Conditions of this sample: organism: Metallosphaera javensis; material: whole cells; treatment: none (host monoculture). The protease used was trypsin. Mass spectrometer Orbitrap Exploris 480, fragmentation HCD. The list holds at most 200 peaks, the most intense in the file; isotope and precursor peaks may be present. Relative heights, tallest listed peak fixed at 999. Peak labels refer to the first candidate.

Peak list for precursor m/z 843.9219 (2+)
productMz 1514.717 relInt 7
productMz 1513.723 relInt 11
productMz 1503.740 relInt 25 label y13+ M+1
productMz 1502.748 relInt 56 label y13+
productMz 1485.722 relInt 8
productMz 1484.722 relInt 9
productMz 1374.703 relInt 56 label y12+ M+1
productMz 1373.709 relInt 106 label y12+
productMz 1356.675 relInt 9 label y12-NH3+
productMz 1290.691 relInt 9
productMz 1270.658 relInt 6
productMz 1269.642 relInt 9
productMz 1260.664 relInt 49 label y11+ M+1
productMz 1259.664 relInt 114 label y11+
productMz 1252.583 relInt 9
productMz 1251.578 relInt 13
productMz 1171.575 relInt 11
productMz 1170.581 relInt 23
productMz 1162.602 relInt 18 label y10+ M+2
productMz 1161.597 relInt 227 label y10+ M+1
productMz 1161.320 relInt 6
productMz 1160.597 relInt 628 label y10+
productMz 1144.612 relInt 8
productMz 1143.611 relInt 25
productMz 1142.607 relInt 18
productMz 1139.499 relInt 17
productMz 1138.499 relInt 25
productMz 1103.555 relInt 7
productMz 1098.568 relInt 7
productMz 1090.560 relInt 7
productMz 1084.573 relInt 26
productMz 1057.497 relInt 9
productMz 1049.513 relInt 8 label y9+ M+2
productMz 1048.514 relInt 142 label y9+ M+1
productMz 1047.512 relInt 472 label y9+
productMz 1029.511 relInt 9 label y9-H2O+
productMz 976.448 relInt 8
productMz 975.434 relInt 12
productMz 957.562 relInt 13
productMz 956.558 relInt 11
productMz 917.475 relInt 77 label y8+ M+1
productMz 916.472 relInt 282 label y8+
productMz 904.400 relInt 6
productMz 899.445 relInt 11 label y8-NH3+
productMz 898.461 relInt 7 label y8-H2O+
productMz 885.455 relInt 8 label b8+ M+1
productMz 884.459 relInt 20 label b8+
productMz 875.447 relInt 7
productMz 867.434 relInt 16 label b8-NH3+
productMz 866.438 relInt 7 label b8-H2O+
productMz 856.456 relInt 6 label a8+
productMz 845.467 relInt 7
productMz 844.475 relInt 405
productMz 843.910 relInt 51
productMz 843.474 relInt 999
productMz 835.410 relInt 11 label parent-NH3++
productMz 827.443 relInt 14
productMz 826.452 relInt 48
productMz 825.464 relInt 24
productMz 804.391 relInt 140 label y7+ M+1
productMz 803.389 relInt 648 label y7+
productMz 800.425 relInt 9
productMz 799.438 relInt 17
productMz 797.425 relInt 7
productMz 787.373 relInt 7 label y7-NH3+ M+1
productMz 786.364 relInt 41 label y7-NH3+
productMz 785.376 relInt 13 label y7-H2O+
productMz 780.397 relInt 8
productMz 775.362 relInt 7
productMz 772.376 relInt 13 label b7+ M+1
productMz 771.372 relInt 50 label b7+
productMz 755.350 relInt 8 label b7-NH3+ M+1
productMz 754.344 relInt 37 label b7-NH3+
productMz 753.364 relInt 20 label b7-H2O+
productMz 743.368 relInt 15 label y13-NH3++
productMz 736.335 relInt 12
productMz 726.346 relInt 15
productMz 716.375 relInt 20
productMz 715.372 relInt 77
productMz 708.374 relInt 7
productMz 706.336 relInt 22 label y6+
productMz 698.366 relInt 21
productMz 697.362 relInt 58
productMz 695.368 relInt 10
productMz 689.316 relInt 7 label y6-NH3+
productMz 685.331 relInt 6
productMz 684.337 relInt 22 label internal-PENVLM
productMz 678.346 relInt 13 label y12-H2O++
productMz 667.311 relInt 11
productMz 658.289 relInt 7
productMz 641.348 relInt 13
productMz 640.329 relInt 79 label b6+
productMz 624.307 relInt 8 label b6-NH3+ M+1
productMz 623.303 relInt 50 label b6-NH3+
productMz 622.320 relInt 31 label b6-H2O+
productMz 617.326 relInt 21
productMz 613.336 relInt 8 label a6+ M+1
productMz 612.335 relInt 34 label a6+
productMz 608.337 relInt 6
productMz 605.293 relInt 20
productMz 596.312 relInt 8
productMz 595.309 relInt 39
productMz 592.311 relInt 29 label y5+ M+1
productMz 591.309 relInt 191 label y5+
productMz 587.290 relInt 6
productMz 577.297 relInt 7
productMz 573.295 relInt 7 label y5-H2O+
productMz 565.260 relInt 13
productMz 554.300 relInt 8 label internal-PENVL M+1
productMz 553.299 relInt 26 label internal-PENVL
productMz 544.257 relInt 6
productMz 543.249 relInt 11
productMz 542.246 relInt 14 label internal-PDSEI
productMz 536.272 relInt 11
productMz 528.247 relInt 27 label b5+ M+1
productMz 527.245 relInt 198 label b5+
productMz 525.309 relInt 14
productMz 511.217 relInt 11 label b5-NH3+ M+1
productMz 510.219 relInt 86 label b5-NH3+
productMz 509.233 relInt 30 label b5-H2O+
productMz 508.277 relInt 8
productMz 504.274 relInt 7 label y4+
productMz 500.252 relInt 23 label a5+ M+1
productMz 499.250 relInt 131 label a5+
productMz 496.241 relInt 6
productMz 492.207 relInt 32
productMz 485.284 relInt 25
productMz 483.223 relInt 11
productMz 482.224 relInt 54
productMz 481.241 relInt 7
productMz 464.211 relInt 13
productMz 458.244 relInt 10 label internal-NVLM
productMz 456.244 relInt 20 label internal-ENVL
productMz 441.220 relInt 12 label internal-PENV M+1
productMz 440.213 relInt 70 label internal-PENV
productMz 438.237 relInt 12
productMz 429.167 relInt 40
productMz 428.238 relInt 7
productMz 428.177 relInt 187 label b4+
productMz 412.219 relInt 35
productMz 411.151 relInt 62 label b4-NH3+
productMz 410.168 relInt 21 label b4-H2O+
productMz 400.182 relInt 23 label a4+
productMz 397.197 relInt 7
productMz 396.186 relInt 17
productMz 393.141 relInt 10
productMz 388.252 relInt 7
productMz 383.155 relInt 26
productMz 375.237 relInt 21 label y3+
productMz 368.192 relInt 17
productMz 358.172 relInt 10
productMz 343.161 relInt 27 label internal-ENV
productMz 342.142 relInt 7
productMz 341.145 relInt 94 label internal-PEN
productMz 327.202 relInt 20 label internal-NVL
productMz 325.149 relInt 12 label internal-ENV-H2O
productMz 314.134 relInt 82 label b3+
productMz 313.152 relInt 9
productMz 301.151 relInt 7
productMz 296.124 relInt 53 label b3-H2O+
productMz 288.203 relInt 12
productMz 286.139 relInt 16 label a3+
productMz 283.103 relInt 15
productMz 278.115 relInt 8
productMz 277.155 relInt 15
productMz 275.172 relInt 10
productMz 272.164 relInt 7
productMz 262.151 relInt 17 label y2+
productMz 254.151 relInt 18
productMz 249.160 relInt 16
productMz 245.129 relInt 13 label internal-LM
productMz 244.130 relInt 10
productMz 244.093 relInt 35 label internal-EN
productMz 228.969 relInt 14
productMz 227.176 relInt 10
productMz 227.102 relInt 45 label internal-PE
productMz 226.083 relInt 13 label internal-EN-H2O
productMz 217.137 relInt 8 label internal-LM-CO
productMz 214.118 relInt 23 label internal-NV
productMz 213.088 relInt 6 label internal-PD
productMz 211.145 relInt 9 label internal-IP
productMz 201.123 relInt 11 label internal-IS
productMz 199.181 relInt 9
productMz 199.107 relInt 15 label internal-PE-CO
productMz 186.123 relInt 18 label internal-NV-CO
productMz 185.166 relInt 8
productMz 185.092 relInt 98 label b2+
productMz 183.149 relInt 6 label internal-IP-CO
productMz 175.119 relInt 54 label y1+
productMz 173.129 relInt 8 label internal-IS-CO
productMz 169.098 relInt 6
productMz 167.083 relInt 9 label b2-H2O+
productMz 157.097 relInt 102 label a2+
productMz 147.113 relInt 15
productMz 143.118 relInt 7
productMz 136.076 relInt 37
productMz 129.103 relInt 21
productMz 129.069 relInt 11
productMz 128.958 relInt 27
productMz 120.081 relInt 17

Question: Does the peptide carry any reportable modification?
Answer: Modifications to report: none.

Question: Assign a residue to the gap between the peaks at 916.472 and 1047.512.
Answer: Subtraction gives 131.040, which matches the residue mass of methionine (M) (131.040).

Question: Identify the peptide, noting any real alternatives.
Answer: SPENVLMIPDSEISR (confidence 99%)

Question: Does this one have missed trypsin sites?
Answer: There are none.

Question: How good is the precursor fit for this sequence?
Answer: Referenced to the computed m/z of 843.9220, the error is -0.1 ppm.

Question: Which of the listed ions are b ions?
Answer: b2, b3, b4, b5, b6, b7 and b8.